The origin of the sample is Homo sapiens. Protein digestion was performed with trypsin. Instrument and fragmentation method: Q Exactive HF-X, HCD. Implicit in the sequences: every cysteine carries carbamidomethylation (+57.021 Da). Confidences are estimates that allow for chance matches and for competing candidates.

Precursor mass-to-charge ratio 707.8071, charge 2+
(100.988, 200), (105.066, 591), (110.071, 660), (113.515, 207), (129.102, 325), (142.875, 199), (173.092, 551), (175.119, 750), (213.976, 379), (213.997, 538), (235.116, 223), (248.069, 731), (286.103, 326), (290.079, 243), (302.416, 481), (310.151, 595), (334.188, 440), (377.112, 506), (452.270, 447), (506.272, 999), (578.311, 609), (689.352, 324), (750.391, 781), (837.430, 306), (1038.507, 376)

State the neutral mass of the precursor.
(m/z − 1.00728) × 2 = 1413.600 Da.

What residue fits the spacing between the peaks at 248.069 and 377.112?
Peak-to-peak difference 129.043; matches glutamate (E), residue mass 129.043.

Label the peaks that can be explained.
173.09 (y(2)); 310.15 (y(3)); 506.27 (y(5)); 750.39 (y(7)); 837.43 (y(8)); 1038.51 (y(10)); 248.07 (b(2)); 377.11 (b(3)); 235.12 (int(HP)); 290.08 (int(CE)); 334.19 (int(PVH)); 578.31 (int(PFPVH)); 110.07 (imm. H)

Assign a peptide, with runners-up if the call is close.
1. SCESNSPFPVHPG (confidence 99%)

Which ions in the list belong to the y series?
y2, y3, y5, y7, y8 and y10.